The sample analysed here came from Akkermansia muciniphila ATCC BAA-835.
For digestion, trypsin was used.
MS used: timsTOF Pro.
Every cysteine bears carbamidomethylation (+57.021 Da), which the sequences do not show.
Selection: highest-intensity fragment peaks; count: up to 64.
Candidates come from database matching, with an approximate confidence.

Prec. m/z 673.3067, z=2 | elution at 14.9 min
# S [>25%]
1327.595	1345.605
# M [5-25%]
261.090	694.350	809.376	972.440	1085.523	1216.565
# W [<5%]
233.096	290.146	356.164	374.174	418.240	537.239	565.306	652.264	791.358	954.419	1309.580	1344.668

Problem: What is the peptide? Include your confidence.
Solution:
  EMLYDEFKDR (99%)

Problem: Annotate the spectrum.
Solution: 233.096 (a2), 261.090 (b2), 290.146 (y2), 356.164 (b3-H2O), 374.174 (b3), 418.240 (y3), 537.239 (b4), 565.306 (y4), 652.264 (b5), 694.350 (y5), 809.376 (y6), 972.440 (y7), 1085.523 (y8), 1216.565 (y9), 1345.605 (parent)

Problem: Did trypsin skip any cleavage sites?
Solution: The peptide has 1, after K8.